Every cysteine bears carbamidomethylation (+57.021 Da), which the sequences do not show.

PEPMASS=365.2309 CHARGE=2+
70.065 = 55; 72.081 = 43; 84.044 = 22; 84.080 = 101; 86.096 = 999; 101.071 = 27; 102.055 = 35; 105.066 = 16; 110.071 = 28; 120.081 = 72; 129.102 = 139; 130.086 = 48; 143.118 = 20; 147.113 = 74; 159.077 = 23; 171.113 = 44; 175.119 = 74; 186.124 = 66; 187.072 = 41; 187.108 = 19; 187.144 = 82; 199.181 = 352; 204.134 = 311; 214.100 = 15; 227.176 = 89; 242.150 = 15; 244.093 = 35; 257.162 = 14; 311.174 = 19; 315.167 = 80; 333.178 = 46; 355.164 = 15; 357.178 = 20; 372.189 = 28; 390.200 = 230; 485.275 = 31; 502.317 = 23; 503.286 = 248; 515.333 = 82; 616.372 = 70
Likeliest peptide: LLLGEGK - very strong, 99%
Matched intensity: 84%; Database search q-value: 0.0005; Protein's organism: Toxoplasma gondii; Precursor neutral mass: 728.447 Da; Stretches of unproven order: none
Fragment annotation:
84.044 → immonium E-H2O
84.080 → immonium K-NH3
86.096 → immonium L/I
102.055 → immonium E
129.102 → y1-H2O
130.086 → y1-NH3
143.118 → LG-CO internal
147.113 → y1
159.077 → GE-CO internal
171.113 → LG internal
186.124 → y2-H2O
187.072 → GE internal
187.108 → y2-NH3
199.181 → a2
204.134 → y2
227.176 → b2
244.093 → GEG internal
315.167 → y3-H2O
333.178 → y3
357.178 → LGEG internal
372.189 → y4-H2O
390.200 → y4
485.275 → y5-H2O
503.286 → y5
616.372 → y6

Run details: The analysed material came from Toxoplasma gondii ME49. The sample was digested using trypsin. Instrument used: Orbitrap Eclipse.